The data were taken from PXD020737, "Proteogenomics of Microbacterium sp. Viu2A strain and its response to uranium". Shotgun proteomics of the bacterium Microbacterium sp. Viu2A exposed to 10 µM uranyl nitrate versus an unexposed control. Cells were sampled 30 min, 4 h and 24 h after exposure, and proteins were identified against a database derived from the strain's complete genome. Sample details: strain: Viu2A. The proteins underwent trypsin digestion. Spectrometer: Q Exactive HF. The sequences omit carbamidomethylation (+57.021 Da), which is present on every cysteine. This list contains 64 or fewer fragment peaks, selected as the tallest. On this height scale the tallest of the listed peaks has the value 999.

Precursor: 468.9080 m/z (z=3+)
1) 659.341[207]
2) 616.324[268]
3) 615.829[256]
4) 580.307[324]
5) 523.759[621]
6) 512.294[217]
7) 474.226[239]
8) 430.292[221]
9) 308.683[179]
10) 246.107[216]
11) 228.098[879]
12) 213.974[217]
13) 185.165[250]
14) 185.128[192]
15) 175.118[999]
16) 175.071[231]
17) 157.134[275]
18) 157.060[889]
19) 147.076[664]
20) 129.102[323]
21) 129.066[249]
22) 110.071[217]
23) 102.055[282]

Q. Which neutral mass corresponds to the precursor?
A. Using (m/z − 1.00728) × 3, the mass is 1403.702 Da.

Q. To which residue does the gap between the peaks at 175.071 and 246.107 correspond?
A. A gap of 71.036 fits alanine (A), residue mass 71.037.

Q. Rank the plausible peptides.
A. {"SSALVESDADRVR": "99%"}

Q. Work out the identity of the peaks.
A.
y(1) 175.118
b(2)-H2O 157.060
b(3)-H2O 228.098
a(2) 147.076
y(9)++ 523.759
y(10)++ 580.307
imm(E) 102.055
internal AL-CO 157.134
y(11)++ 615.829
y(8)++ 474.226
b(2) 175.071
y(3) 430.292
b(3) 246.107
y(12)++ 659.341
internal AL 185.128
y(5)++ 308.683

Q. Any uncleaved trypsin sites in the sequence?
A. 1, located after R11.

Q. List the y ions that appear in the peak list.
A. y1, y3, y5, y8, y9, y10, y11 and y12.